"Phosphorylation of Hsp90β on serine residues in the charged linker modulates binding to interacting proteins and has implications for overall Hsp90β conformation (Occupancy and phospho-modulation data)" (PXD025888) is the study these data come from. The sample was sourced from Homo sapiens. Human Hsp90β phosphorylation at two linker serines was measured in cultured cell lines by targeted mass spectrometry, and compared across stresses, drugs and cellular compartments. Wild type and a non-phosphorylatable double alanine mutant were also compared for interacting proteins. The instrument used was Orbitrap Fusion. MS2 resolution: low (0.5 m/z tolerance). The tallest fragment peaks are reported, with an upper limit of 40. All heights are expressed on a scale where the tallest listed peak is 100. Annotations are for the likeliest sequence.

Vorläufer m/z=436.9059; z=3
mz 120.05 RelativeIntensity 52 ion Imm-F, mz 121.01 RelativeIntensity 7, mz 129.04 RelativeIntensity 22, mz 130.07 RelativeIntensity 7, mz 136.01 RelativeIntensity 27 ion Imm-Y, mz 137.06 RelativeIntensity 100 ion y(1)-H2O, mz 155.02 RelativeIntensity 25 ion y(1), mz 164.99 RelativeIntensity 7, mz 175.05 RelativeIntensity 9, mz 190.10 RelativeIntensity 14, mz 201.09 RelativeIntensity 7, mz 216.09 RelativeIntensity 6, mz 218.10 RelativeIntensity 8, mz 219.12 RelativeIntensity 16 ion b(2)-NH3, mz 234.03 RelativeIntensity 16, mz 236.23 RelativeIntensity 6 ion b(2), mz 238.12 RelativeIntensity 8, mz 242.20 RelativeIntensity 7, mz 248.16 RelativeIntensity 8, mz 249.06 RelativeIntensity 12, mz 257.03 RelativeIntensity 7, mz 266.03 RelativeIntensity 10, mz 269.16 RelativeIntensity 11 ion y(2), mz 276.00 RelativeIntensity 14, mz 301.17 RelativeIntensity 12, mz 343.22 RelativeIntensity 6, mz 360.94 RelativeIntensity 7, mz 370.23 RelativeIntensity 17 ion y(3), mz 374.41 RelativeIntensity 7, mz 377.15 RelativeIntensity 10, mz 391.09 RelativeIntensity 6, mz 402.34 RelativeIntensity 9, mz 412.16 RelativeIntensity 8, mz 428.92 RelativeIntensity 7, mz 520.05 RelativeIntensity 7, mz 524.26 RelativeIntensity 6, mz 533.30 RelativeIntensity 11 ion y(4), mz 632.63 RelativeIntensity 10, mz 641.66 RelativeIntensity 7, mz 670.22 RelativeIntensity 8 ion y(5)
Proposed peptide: K(+8.01)VFQQHYTNK(+8.01)
Match confidence: secure
Modifications: a heavy SILAC label on K1 and a heavy SILAC label on K10 | Molecular formula: C47[13C]12H89N13[15N]4O16 | Intensity explained: 50% | Backbone bonds with an ion: 6 of 9 | Neutral mass: 1307.696 Da | Order not shown by the fragments: K1-V2, F3-Q5